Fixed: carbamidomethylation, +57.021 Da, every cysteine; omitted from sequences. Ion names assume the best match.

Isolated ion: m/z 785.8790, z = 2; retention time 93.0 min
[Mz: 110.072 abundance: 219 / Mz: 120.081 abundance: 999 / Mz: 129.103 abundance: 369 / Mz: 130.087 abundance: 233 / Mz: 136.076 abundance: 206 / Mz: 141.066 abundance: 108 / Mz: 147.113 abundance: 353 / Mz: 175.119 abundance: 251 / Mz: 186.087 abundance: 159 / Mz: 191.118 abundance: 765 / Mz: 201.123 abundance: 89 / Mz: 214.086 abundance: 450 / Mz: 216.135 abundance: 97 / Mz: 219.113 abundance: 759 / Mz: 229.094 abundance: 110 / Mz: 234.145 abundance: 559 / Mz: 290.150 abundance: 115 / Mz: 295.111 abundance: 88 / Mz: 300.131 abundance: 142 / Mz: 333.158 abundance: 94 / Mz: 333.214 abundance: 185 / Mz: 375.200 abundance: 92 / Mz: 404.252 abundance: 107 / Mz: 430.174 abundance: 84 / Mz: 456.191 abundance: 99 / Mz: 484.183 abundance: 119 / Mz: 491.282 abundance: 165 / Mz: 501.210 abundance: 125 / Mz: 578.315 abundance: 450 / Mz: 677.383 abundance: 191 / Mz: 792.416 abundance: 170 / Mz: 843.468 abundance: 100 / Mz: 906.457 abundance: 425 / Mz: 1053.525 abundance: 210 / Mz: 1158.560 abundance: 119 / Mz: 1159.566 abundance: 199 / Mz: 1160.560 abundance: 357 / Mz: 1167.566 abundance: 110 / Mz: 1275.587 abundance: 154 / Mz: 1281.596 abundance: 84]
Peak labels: y1 +K 147.113; y2 +S 234.145; y3 +V 333.214; y4 +A 404.252; y5 +S 491.282; y6 +S 578.315; y7 +V 677.383; y8 +D 792.416; y9 +N 906.457; y10 +F 1053.525; y11 +N 1167.566; b2 +AF 219.113; b3 +A 290.150; y1-H2O 129.103; y1-NH3 130.087; y2-H2O 216.135; b5-NH3 501.210; a2 191.118; internal AN 186.087; internal NN 229.094; internal ANN 300.131; internal FAN 333.158; imm(F) 120.081
Leading candidate: AFANNFNDVSSAVSK
How sure: high, 99%
Modified residues: none; Formula: C68H103N19O24; Monoisotopic mass: 1569.7423 Da; Error: +0.7 ppm; Explained intensity: 71%; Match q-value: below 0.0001; Protein: Domain of unknown function WSN domain-containing protein (CELE_Y57G7A.6, O76623); Protein positions: 522-536; Species: Caenorhabditis elegans; Neutral mass: 1569.743 Da

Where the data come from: Organisms in this study: Caenorhabditis elegans and Homo sapiens. The proteins had been digested by trypsin. Tandem mass spectra were obtained on Q Exactive HF by means of HCD fragmentation.